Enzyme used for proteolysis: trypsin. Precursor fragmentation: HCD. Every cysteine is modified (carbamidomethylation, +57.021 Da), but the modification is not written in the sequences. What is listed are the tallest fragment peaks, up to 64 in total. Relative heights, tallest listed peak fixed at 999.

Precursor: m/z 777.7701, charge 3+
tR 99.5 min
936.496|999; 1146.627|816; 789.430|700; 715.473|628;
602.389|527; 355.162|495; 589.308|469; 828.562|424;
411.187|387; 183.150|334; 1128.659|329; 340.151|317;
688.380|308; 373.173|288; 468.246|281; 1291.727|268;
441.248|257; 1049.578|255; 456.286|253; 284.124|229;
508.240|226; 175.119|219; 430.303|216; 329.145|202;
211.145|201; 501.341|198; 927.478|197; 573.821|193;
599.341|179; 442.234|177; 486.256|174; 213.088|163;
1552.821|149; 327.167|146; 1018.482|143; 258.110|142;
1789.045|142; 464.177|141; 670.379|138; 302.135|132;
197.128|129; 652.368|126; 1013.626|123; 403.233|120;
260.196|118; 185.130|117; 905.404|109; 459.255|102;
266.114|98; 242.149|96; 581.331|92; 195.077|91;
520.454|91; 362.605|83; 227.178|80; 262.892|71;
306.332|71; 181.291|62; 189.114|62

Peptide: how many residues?
The peptide has 22 residues.

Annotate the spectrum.
y2 +IK 260.196 | y4 +GL 430.303 | y5 +A 501.341 | y6 +T 602.389 | y7 +I 715.473 | y8 +L 828.562 | y11 +DNA 1128.659 | y12 +Y 1291.727 | b3 +ETA 302.135 | b4 +A 373.173 | b5 +I 486.256 | b6 +L 599.341 | b7 +A 670.379 | b9 +EQ 927.478 | b2-18 213.088 | b3-18 284.124 | b4-18 355.162 | b5-18 468.246 | b6-18 581.331 | b7-18 652.368 | internal AGL 242.149 | internal AEQ 329.145 | internal LAEQ 442.234 | internal YDNA 464.177

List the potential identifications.
#1 ETAAILAEQIYDNALITAGLIK (high)

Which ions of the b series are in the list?
b3, b4, b5, b6, b7 and b9.

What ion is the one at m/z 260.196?
Peak m/z 260.196 -> y2: the last 2 residues (IK), charge 1+.

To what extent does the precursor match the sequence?
Calculation gives m/z 777.7651, hence an error of +6.5 ppm.

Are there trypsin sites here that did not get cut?
None present.